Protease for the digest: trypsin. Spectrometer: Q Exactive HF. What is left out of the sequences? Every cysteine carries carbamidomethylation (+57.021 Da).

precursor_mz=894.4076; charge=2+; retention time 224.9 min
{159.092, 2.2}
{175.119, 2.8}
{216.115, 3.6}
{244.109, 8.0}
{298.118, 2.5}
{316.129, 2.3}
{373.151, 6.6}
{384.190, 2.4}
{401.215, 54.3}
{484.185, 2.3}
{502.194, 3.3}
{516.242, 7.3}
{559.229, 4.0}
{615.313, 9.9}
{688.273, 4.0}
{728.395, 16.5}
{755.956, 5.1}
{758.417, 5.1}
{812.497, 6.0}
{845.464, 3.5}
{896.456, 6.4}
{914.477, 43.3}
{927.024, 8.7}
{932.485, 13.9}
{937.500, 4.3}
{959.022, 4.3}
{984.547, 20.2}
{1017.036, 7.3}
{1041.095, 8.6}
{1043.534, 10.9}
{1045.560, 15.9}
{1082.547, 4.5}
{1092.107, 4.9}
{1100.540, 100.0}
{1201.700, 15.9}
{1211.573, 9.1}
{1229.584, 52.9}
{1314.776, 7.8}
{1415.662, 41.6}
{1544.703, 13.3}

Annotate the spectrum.
m/z 175.119: y1+
m/z 401.215: y3+
m/z 516.242: y4+
m/z 615.313: y5+
m/z 728.395: y6+
m/z 914.477: y7+
m/z 1100.540: y9+
m/z 1229.584: y10+
m/z 1415.662: y11+
m/z 1544.703: y12+
m/z 244.109: b2+
m/z 373.151: b3+
m/z 559.229: b4+
m/z 688.273: b5+
m/z 384.190: y3-NH3+
m/z 896.456: y7-H2O+
m/z 1211.573: y10-H2O+
m/z 216.115: a2+
m/z 298.118: internal-WE-H2O
m/z 316.129: internal-WE
m/z 502.194: internal-EWEG
m/z 159.092: immonium W

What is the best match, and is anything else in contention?
GWEWEGEWIVDPER (near certain, 99%)

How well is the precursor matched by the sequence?
The theoretical value, m/z 894.4048, yields a relative error of +3.1 ppm.